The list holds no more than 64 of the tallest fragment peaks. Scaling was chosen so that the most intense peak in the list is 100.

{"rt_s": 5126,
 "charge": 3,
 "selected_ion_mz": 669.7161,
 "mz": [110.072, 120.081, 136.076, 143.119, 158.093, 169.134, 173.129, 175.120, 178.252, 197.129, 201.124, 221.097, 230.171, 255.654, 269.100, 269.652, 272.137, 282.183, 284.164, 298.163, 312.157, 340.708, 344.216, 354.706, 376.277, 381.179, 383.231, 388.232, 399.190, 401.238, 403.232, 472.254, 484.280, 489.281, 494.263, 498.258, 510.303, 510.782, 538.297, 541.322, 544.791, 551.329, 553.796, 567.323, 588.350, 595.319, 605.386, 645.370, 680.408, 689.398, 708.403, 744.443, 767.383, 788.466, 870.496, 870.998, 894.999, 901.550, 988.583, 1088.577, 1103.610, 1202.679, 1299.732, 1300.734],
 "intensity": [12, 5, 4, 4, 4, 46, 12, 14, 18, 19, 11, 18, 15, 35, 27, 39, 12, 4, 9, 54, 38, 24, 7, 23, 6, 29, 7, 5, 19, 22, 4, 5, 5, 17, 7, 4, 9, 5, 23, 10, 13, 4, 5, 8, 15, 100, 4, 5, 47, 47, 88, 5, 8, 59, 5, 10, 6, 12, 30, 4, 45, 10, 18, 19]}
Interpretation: (+229.16)-NGHGIPVDSIVTVTVNR, 99%
Monoisotopic mass: 2006.1112 Da | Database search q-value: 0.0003 | Neutral mass: 2006.126 Da | Specificity: one end was not made by the enzyme
Fragment annotation: 595.32 b4; 708.40 b5; 788.47 y7; 298.16 b4++; 680.41 a5; 689.40 y6; 169.13 internal PV-CO; 1103.61 y10; 269.65 b3++; 312.16 internal PVD; 988.58 y9; 538.30 b3; 354.71 b5++; 401.24 b2; 1300.73 b11-H2O; 399.19 internal PVDS; 197.13 internal PV; 1299.73 y12; 489.28 y4; 230.17 cleaved tag; 588.35 y5; 175.12 y1; 544.79 b9-H2O++; 110.07 immonium H; 272.14 y2-NH3; 173.13 internal SI-CO; 901.55 y8; 201.12 internal SI; 1202.68 y11; 510.30 a3; 567.32 a4; 344.22 b1; 553.80 b9++; 472.25 y4-NH3; 388.23 y3; 158.09 y1-NH3; 1088.58 b9-H2O; 403.23 b6++

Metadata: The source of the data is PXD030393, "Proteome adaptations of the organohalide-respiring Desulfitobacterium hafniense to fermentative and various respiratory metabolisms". The analysed material came from Desulfitobacterium hafniense DCB-2. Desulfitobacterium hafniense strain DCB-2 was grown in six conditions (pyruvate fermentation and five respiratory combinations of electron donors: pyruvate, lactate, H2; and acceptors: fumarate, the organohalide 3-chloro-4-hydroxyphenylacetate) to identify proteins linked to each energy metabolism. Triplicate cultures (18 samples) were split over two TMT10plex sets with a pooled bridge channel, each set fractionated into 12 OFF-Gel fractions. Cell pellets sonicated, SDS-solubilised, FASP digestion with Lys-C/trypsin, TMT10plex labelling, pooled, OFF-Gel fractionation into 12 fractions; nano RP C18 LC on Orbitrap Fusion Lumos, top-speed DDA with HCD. Recorded for this sample: strain: DCB-2; material: cells; extract: OFF-Gel peptide fraction; fraction: 09. Enzyme: trypsin. Spectra were acquired by HCD fragmentation; the instrument was Orbitrap Fusion Lumos.